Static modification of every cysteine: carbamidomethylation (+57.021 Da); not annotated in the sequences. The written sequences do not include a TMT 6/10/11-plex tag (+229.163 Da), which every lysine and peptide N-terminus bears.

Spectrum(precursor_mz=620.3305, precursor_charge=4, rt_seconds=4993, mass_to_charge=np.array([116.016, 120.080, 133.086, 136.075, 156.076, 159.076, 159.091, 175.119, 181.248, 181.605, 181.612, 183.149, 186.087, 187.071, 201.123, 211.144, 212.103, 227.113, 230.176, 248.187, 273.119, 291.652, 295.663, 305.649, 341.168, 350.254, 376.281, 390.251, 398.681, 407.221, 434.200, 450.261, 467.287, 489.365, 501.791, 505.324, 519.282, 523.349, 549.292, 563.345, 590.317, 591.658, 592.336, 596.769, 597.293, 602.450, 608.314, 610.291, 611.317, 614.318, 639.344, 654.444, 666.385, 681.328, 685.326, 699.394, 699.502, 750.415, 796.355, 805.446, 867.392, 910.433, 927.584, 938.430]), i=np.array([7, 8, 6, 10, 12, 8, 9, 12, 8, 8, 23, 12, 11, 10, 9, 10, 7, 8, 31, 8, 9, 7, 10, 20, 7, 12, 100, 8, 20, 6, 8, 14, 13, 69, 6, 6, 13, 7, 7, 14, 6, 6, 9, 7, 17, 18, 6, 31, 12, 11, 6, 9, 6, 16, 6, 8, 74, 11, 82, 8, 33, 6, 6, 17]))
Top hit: GYCADAASGQLDLNNPLIK [90%]
PTMs: only the fixed ones
Formula: C102[13C]8H178N26[15N]2O34S
Precursor mass error: -2.5 ppm
Intensity explained: 57%
Cleavages seen: 11 of 18
Neutral mass: 2477.293 Da
What each peak is: 376.281 [y1], 489.365 [y2], 602.450 [y3], 699.502 [y4], 350.254 [y4(2+)], 927.584 [y6], 450.261 [b2], 610.291 [b3], 681.328 [b4], 796.355 [b5], 867.392 [b6], 938.430 [b7], 910.433 [a7], 159.076 [internal-AS], 183.149 [internal-PL-28], 186.087 [internal-GQ], 187.071 [internal-AD], 211.144 [internal-PL], 212.103 [internal-NP], 273.119 [internal-SGQ], 136.075 [immonium Y]

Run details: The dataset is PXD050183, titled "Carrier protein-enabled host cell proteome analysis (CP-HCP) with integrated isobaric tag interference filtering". Taxon: Escherichia coli. Proteolytic enzyme: trypsin. Measured on Orbitrap Fusion (HCD).